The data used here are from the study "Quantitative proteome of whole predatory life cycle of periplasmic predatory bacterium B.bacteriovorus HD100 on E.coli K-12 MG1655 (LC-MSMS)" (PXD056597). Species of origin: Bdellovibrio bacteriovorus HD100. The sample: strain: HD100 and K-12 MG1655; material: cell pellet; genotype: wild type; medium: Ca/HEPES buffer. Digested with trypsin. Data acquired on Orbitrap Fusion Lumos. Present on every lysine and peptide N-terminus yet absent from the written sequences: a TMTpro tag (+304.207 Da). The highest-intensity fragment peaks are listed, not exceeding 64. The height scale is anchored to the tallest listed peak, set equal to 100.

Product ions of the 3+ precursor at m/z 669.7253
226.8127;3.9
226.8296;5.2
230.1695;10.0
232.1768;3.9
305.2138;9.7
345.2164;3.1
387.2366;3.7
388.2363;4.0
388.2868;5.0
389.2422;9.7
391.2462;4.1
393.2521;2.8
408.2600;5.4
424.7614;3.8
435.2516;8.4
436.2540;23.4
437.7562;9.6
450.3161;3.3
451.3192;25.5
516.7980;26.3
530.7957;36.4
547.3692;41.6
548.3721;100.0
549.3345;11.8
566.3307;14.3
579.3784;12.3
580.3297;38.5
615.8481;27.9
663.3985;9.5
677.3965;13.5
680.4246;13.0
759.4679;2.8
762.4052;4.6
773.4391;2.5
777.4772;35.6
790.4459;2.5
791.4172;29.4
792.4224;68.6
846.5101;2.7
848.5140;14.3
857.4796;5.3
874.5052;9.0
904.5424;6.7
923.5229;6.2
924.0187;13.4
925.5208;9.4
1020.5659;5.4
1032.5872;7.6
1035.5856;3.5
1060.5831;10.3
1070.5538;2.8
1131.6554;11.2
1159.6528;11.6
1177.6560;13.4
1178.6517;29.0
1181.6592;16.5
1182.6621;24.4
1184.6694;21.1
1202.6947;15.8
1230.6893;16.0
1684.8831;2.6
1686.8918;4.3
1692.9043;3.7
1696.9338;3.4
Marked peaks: 451.3192 is y1, 579.3784 is y2, 680.4246 is y3, 777.4772 is y4, 389.2422 is y4++, 848.5140 is y5, 424.7614 is y5++, 345.2164 is b3++, 874.5052 is b5, 437.7562 is b5++, 1060.5831 is b6, 530.7957 is b6++, 1159.6528 is b7, 580.3297 is b7++, 1230.6893 is b8, 615.8481 is b8++, 663.3985 is y3-NH3, 759.4679 is y4-H2O, 857.4796 is b5-NH3, 846.5101 is a5, 1032.5872 is a6, 1131.6554 is a7, 1202.6947 is a8, 305.2138 is intact tag
Assignment: RVEGQWVAPTQK
Chance of being right: 99%
Formula: C78[13C]14H149N21[15N]4O24 | Calculated mass: 2006.1558 Da | Bonds covered: 8 of 11 | From protein: DUF4340 domain-containing protein (Bd1026, Q6MP40) | Protein positions: 201-212 | Species: Bdellovibrio bacteriovorus